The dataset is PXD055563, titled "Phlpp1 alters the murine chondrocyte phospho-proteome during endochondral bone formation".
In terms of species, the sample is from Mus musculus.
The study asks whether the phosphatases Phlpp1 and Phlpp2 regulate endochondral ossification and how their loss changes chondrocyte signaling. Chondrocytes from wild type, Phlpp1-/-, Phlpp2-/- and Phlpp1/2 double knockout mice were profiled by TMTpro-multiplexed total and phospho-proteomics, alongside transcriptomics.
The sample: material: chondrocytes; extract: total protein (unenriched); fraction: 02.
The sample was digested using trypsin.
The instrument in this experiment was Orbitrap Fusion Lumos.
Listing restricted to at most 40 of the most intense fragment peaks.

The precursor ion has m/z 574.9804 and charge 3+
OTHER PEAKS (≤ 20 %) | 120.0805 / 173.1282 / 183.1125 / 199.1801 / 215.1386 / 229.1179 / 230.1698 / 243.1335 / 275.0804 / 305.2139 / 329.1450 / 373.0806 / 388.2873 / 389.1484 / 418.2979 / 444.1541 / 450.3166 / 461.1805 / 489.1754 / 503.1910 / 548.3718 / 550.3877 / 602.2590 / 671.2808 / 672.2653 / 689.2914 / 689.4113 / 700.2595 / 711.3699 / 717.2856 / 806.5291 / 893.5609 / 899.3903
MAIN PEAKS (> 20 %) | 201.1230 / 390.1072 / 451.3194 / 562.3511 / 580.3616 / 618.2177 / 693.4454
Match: DIC[Carbamidomethyl]NDVLSLLEK[TMTpro], very high
Modifications: carbamidomethylation on C3 and a TMTpro tag on K12
Chemical formula: C68[13C]7H128N16[15N]2O25S
Theoretical neutral mass: 1721.9194 Da
Intensity explained: 79%
Bond coverage: 10 of 11
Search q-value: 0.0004
From protein: 14-3-3 protein zeta/delta (Ywhaz, P63101)
Residues: 92-103
Observed mass: 1721.919 Da
Stretches of unproven order: D1-I2
Annotated peaks: y2 = 580.3616, y1 = 451.3194, a2 = 201.1230, int(C[Carbamidomethyl]ND) = 390.1072, y3 = 693.4454, y2-H2O = 562.3511, b5 = 618.2177, b6 = 717.2856, int(C[Carbamidomethyl]NDV) = 489.1754, tag ion = 305.2139, int(C[Carbamidomethyl]N) = 275.0804, b2 = 229.1179, b3 = 389.1484, int(NDV) = 329.1450, a6 = 689.2914, y5 = 893.5609, int(LE-CO) = 215.1386, b4 = 503.1910, int(LE) = 243.1335, b6-NH3 = 700.2595, y4 = 806.5291, b8-H2O = 899.3903